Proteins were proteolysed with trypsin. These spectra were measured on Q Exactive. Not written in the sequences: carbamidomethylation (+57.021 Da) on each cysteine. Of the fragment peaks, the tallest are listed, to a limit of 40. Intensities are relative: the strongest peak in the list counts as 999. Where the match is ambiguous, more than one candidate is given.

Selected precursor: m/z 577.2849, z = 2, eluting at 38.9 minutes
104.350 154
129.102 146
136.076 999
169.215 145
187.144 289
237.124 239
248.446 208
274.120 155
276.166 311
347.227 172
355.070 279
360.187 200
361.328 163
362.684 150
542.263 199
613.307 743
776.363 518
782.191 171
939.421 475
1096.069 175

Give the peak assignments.
y2 at 276.166, y4 at 542.263, y5 at 613.307, y6 at 776.363, y7 at 939.421, b3-H2O at 360.187, a2 at 187.144, imm Y at 136.076

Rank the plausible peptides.
* LTYYAHETR, secure, 99%

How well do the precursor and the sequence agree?
With a calculated m/z of 577.2855, the error comes to -1.0 ppm.